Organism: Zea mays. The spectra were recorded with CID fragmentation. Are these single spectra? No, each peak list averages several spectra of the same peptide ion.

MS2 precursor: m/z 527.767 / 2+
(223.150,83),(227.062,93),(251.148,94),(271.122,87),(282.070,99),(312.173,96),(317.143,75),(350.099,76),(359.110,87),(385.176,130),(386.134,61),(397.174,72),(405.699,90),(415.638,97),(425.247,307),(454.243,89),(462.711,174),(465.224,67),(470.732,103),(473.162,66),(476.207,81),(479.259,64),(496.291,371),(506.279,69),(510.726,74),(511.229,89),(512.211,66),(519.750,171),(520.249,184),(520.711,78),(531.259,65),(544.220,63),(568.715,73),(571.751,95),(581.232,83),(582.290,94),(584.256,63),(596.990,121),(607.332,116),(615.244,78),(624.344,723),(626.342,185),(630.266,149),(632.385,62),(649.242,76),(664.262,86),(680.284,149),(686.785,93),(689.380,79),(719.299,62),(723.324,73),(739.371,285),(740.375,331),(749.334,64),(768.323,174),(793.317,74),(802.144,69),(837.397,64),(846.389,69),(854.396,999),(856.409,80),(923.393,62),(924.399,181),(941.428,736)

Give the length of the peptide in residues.
9 amino acid residues.

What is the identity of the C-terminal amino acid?
R = arginine.

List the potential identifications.
LSDDQALHR [99%]

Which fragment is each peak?
y7 (854.396), y8 (941.428), y5 (624.344), y4 (496.291), y6 (739.371), y8-NH3 (924.399), b6 (630.266), y2 (312.173), internal LH (251.148), internal DDQ (359.110), internal LH-CO (223.150), y4-NH3 (479.259)

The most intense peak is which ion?
The peak at m/z 854.396 is the ion y7, which here means the last 7 residues (DDQALHR), charge 1+.

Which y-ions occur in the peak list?
y2, y4, y5, y6, y7 and y8.

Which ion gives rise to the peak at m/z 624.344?
Ion y5 is the peak at m/z 624.344: the last 5 residues (QALHR), charge 1+.